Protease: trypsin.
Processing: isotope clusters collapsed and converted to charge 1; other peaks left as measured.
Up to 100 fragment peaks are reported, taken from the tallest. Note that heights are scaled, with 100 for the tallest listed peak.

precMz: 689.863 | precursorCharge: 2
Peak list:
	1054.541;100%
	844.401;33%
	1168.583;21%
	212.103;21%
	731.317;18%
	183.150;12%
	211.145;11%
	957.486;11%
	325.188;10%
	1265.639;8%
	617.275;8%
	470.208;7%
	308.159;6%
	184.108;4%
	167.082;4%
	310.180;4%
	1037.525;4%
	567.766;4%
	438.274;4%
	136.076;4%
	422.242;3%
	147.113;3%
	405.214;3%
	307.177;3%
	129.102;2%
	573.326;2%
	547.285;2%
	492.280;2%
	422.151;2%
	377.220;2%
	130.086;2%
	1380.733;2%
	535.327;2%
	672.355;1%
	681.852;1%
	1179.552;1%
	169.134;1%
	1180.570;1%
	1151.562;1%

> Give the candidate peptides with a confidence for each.
LPNPILNFC(cam)YK (prob. 0.99)

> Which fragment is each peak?
y1-H2O at 129.102, y1-NH3 at 130.086, Y immonium at 136.076, y1 at 147.113, a2 at 183.150, internal PN-CO at 184.108, b2 at 211.145, internal PN at 212.103, b3-H2O at 307.177, b3-NH3 at 308.159, y2 at 310.180, b3 at 325.188, b4-NH3 at 405.214, internal NFC(cam) at 422.151, b4 at 422.242, internal NPIL at 438.274, y3 at 470.208, b5 at 535.327, y4 at 617.275, y5 at 731.317, y6 at 844.401, y7 at 957.486, y8-NH3 at 1037.525, y8 at 1054.541, y9-NH3 at 1151.562, y9 at 1168.583, y10 at 1265.639